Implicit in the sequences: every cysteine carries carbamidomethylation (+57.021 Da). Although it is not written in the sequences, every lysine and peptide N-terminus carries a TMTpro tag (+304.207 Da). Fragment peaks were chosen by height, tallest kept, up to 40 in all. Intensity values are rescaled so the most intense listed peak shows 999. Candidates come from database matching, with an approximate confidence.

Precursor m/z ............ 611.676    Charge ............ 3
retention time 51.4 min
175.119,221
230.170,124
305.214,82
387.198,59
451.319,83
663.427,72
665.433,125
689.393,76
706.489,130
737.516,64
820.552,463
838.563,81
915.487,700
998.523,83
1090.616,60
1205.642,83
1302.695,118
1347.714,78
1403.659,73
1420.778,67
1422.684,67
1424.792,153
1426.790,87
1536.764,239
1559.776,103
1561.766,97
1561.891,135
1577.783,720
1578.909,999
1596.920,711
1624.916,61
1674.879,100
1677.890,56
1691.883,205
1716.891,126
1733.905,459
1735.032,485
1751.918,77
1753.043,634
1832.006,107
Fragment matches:
ion	m/z
y1	175.12
y6	689.39
y8	915.49
b1	737.52
y9-H3PO4	998.52
b2-H3PO4	820.55
whole tag	305.21
Peptide call: KT[Phospho]PEVVQSTR (65%); or another sequence or form (35%)
Observed mass: 1832.006 Da

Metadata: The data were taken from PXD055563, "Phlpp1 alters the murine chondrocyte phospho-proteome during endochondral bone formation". This one is from Mus musculus. Experimental condition: material: chondrocytes; extract: phosphopeptide enriched (Fe-NTA); fraction: 11. Protease: trypsin. Run on Orbitrap Fusion Lumos.